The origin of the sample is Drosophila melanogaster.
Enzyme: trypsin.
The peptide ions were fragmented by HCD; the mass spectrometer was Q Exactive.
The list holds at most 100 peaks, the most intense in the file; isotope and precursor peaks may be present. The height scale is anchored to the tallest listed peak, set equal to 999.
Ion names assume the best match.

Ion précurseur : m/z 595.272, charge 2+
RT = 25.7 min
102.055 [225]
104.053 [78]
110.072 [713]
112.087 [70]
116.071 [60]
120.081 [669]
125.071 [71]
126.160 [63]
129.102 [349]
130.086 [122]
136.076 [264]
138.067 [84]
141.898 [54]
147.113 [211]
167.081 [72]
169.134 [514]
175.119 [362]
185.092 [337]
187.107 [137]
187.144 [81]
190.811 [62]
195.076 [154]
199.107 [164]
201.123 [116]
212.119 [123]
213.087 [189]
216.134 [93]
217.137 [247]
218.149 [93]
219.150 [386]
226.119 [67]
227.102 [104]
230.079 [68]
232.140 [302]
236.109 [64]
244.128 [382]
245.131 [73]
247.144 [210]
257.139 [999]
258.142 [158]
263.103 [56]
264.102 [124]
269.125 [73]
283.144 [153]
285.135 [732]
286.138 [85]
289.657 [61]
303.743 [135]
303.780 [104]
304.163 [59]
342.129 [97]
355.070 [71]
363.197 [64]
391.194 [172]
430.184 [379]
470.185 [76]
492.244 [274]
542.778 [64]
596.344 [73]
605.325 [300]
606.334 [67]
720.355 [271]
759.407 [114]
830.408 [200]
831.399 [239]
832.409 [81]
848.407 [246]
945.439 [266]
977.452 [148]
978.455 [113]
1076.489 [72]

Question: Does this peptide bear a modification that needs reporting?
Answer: Nope.

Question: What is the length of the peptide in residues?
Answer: The peptide is 10 residues long.

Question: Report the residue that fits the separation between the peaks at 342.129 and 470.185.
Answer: The distance between the peaks is 128.056, which fits the residue mass of glutamine (Q), 128.059.

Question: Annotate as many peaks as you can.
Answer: 175.12 y1, 304.16 y2, 391.19 y3, 492.24 y4, 605.33 y5, 720.36 y6, 848.41 y7, 977.45 y8, 213.09 b2, 342.13 b3, 470.19 b4, 830.41 y7-18, 195.08 b2-18, 185.09 a2, 102.06 imm. E, 112.09 imm. R-17, 606.33 y5 M+1, 978.46 y8 M+1

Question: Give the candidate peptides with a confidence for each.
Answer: DPEQDITSER, almost certain

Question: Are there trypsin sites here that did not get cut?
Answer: No site was missed.